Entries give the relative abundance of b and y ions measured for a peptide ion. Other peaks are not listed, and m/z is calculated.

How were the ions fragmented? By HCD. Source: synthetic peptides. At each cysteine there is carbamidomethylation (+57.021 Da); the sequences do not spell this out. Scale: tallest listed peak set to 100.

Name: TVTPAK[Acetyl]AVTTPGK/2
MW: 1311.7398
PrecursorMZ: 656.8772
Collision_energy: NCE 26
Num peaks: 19
147.1128 1 y1
201.1234 34 b2
301.1870 17 y3
302.1711 22 b3
402.2347 5 y4
457.7689 1 y9(2+)
503.2824 5 y5
506.2953 100 y10(2+)
506.7873 24 b10(2+)
556.8192 94 y11(2+)
602.3508 4 y6
640.3665 2 b6
673.3879 10 y7
711.4036 4 b7
843.4935 5 y8
914.5306 5 y9
1011.5833 56 y10
1012.5673 14 b10
1112.6310 26 y11

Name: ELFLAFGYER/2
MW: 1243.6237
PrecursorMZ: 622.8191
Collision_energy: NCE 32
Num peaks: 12
175.1190 9 y1
243.1339 38 b2
304.1616 2 y2
390.2024 16 b3
467.2249 4 y3
503.2864 2 b4
524.2463 33 y4
574.3235 1 b5
671.3148 68 y5
742.3519 100 y6
855.4359 49 y7
1002.5043 44 y8

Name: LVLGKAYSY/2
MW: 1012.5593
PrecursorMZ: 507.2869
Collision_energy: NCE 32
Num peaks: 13
182.0812 34 y1
213.1598 79 b2
269.1132 20 y2
326.2438 2 b3
383.2653 2 b4
503.2137 2 y4
582.3973 3 b6
631.3086 15 y5
688.3301 51 y6
745.4607 2 b7
801.4141 100 y7
832.4927 2 b8
900.4825 9 y8

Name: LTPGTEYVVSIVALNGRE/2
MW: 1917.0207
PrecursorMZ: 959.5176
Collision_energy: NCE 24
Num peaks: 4
215.1390 14 b2
361.1830 14 y3
852.4518 100 y16(2+)
861.4352 14 b8

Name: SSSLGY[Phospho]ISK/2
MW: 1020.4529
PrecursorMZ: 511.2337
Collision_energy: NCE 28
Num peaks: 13
147.1128 12 y1
175.0713 15 b2
234.1448 8 y2
262.1034 8 b3
347.2289 6 y3
375.1874 1 b4
380.6857 7 y6(2+)
424.2017 4 y7(2+)
590.2585 8 y4
647.2800 100 y5
760.3641 48 y6
847.3961 45 y7
934.4282 4 y8

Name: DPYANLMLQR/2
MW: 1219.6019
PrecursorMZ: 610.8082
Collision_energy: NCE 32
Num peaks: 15
175.1190 18 y1
213.0870 35 b2
303.1775 11 y2
376.1503 38 b3
416.2616 20 y3
447.1874 16 b4
547.3021 45 y4
553.2948 13 y9(2+)
561.2303 6 b5
660.3862 30 y5
674.3144 8 b6
774.4291 89 y6
805.3549 3 b7
845.4662 100 y7
1008.5295 50 y8

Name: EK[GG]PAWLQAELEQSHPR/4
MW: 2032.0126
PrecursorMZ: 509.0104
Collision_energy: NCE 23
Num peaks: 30
175.1190 1 y1
272.1717 13 y2
356.1807 4 y9(3+)
363.6821 8 b5(2+)
372.1878 7 b2
377.1855 3 y6(2+)
398.8669 9 y10(3+)
409.2306 4 y3
420.2242 13 b6(2+)
433.7276 16 y7(2+)
436.5616 13 y11(3+)
484.2534 9 b7(2+)
496.2627 4 y4
498.2489 27 y8(2+)
498.5880 3 y12(3+)
519.7720 4 b8(2+)
522.2671 12 y13(3+)
533.7675 100 y9(2+)
540.2776 5 b4
554.6180 10 y14(3+)
597.7968 88 y10(2+)
624.3212 7 y5
635.3306 4 y15(3+)
654.3387 22 y11(2+)
726.3569 43 b5
747.3784 3 y12(2+)
753.3638 7 y6
839.4410 13 b6
866.4479 3 y7
995.4905 2 y8

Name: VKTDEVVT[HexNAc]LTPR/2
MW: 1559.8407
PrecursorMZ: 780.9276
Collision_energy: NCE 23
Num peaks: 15
228.1707 85 b2
272.1717 22 y2
329.2183 6 b3
373.2194 32 y3
444.2453 27 b4
573.2878 31 b5
672.3563 37 b6
731.3934 20 y11(2+)
771.4247 37 b7
790.4305 33 y5
889.4989 44 y6
988.5673 30 y7
1117.6100 21 y8
1232.6368 26 y9
1333.6846 100 y10

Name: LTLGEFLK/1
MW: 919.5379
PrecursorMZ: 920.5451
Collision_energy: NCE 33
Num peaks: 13
147.1128 42 y1
215.1390 41 b2
260.1969 40 y2
328.2231 8 b3
385.2445 21 b4
407.2653 100 y3
514.2871 40 b5
536.3079 24 y4
593.3293 73 y5
661.3555 31 b6
706.4134 58 y6
774.4396 8 b7
807.4611 28 y7

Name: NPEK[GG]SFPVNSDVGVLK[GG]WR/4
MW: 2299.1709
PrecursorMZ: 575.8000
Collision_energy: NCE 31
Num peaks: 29
175.1190 13 y1
212.1030 10 b2
302.1717 5 y3(2+)
341.1456 8 b3
358.7137 30 y4(2+)
361.1983 57 y2
408.2480 7 y5(2+)
409.1956 8 b6(2+)
436.7587 4 y6(2+)
457.7220 4 b7(2+)
486.2929 3 y7(2+)
495.2720 6 y12(3+)
583.2834 7 b4
587.3224 4 y9(2+)
603.3362 96 y3
644.3439 12 y10(2+)
665.3071 14 b11(2+)
670.3155 10 b5
693.8781 4 y11(2+)
716.4202 100 y4
742.4044 39 y12(2+)
815.4886 14 y5
817.3839 17 b6
872.5101 68 y6
971.5785 16 y7
1013.5051 6 b8
1086.6055 10 y8
1173.6375 5 y9
1287.6804 8 y10

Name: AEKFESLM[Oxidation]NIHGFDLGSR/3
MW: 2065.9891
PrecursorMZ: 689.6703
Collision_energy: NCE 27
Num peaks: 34
175.1190 7 y1
201.0870 12 b2
262.1510 1 y2
319.1725 3 y3
329.1819 12 b3
432.2565 33 y4
444.7198 23 y8(2+)
476.2504 22 b4
501.2618 3 y9(2+)
533.7473 6 b9(2+)
547.2834 7 y5
558.2833 6 y10(2+)
590.2894 1 b10(2+)
605.2930 13 b5
631.8010 10 y11(2+)
658.8188 12 b11(2+)
687.3295 4 b12(2+)
688.3430 16 y12(2+)
692.3250 3 b6
694.3519 8 y6
731.8590 38 y13(2+)
751.3734 41 y7
760.8638 2 b13(2+)
796.3803 58 y14(2+)
805.4091 3 b7
818.3772 14 b14(2+)
869.9145 100 y15(2+)
888.4323 40 y8
933.9620 23 y16(2+)
952.4445 2 b8
1001.5163 6 y9
1066.4874 3 b9
1115.5592 4 y10
1179.5714 6 b10

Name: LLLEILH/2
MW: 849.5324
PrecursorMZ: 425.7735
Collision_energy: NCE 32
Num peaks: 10
156.0768 100 y1
227.1754 36 b2
269.1608 48 y2
312.6894 2 y5(2+)
382.2449 18 y3
469.3021 10 b4
511.2875 20 y4
582.3861 2 b5
624.3715 53 y5
737.4556 10 y6